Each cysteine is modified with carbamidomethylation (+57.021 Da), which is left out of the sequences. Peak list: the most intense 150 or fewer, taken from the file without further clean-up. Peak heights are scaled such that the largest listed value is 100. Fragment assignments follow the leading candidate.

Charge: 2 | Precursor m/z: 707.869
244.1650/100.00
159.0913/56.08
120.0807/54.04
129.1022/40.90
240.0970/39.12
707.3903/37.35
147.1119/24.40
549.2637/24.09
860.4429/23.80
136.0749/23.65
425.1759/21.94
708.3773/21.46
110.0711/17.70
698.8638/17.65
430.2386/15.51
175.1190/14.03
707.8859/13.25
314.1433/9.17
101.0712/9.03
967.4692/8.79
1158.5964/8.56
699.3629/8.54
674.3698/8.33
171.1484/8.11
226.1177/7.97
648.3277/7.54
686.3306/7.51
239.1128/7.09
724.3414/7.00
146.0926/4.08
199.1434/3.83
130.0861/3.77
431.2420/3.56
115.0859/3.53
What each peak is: y1 (147.1119); y2 (244.1650); y3 (430.2386); y5 (674.3698); y6 (860.4429); y9 (1158.5964); b3 (314.1433); y1-H2O (129.1022); y1-NH3 (130.0861); b2-H2O (239.1128); b2-NH3 (240.0970); b4-NH3 (425.1759); b6-NH3 (724.3414); b8-H2O (967.4692); a1 (101.0712); precursor-H2O++ (698.8638); imm(W) (159.0913); y3 isotope (431.2420); precursor-H2O++ isotope (699.3629)
Match: QQGQIWMLWPK
Assignment confidence: secure, 99%
Modifications: none
Molecular formula: C67H99N17O15S
Monoisotopic mass: 1413.7227 Da
Backbone bonds with an ion: 7 of 10
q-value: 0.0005
Precursor neutral mass: 1413.723 Da

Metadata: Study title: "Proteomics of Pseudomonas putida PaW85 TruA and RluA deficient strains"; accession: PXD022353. Sample organism: Pseudomonas putida KT2440. The sample: strain: PaW85 (KT2440 isogenic); material: whole cells; genotype: rluA deletion; medium: M9 glucose + casamino acids; time: mid-log phase. Proteins were cut into peptides with trypsin. Instrument of acquisition: LTQ Orbitrap XL.